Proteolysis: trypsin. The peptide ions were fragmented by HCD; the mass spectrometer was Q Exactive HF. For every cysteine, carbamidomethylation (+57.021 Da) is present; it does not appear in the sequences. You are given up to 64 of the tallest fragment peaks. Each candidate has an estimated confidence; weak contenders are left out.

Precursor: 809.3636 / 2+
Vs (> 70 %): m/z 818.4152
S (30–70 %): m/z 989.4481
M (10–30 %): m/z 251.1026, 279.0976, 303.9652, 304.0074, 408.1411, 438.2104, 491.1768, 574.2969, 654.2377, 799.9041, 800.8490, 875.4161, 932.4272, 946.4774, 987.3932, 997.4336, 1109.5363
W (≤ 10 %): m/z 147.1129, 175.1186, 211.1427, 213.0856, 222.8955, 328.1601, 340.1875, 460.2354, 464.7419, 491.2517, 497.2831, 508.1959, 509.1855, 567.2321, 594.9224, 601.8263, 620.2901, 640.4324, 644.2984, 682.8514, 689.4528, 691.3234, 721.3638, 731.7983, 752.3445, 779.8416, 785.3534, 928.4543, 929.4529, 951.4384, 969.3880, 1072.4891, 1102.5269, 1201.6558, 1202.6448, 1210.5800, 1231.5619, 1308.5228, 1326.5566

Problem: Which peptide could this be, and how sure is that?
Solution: DYETYQPFPNSTR
How sure: 0.99

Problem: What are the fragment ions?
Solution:
  175.1186 y1
  251.1026 a2
  279.0976 b2
  408.1411 b3
  464.7419 y8-H2O^2
  491.1768 b4-H2O
  509.1855 b4
  574.2969 y5
  654.2377 b5-H2O
  721.3638 y6
  800.8490 precursor-NH3^2
  818.4152 y7
  928.4543 y8-H2O
  929.4529 y8-NH3
  946.4774 y8
  1109.5363 y9
  1210.5800 y10

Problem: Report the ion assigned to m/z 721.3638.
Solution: The peak at m/z 721.3638 is the ion y6, which here means the last 6 residues (FPNSTR), charge 1+.

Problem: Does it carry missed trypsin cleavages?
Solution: No, none.

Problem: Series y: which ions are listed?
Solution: y1, y5, y6, y7, y8, y9 and y10.